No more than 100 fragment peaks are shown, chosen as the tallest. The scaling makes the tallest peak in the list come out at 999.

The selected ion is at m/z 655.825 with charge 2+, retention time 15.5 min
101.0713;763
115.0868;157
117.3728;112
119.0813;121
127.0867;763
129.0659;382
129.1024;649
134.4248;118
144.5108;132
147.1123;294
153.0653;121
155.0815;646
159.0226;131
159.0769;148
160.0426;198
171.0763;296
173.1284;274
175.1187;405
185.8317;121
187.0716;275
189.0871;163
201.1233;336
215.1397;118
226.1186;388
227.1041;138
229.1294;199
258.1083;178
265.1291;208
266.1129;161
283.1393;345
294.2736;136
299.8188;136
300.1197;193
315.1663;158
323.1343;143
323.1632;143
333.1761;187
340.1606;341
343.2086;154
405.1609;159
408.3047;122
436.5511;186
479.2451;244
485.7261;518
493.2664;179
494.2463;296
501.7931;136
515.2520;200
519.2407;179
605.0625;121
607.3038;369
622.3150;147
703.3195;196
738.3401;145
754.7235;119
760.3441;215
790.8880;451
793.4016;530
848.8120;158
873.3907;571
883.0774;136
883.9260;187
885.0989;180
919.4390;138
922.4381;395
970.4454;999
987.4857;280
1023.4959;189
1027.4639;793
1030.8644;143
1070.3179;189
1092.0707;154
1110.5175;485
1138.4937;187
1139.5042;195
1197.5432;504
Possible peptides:
* ISSTESVQGSTSK (prob. 99%)
Modified residues: none; Formula: C52H91N15O24; Calculated monoisotopic mass: 1309.6361 Da; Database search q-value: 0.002; From protein: Heat shock protein 75 kDa, mitochondrial (TRAP1, Q12931); Position in protein: 75-87; Taxon: Homo sapiens; Precursor neutral mass: 1309.635 Da; Cleavage: one end was not made by the enzyme
Marked peaks: imm Q at 101.0713, y1-H2O at 129.1024, y1 at 147.1123, a2 at 173.1284, b2 at 201.1233, y5 at 479.2451, y6 at 607.3038, y8 at 793.4016, y9 at 922.4381, y10 at 1023.4959, y11 at 1110.5175, y12 at 1197.5432

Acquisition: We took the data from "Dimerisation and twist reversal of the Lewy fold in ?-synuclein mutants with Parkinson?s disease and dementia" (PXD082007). Organism of origin: Homo sapiens. The sample: material: brain; extract: sarkosyl-insoluble fraction; clinical group: Parkinson's disease; method: label-free LC-MS/MS, Q Exactive Plus. Protease: trypsin. The spectra were recorded with HCD fragmentation.